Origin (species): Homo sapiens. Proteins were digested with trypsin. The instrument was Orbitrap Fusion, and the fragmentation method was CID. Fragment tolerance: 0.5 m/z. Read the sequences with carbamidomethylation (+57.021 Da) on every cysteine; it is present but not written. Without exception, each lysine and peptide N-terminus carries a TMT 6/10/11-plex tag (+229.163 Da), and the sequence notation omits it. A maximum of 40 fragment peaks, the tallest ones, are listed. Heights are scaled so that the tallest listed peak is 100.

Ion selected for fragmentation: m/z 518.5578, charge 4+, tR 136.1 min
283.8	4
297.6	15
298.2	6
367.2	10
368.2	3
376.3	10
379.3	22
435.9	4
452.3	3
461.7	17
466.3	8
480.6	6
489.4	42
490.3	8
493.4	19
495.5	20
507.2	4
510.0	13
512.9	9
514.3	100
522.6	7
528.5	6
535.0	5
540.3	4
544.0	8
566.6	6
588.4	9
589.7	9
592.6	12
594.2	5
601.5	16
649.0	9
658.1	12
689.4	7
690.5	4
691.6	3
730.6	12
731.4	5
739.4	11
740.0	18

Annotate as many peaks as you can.
  376.3 y1+
  489.4 y2+
  588.4 y3+
  689.4 y4+
  544.0 y7++
  601.5 y8++
  658.1 y9++
  367.2 b1+
  466.3 b2+
  594.2 b3+
  297.6 b3++
  379.3 b4++
  435.9 b5++
  649.0 y9-H2O++
  493.4 b6++ or y10+++
  739.4 b4-H2O+ or y10++
  514.3 prec-H2O++++
  368.2 b1+ M+1
  490.3 y2+ M+1
  690.5 y4+ M+1

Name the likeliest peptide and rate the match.
HVQYLDFLHTVIK
Confidence in the match: 0.99

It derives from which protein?
Inositol 1,4,5-trisphosphate-gated calcium channel ITPR3 (ITPR3, Q14573), residues 1296 to 1308.

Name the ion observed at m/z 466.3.
For m/z 466.3, the assignment is b2+: the first 2 residues (HV), charge 1+.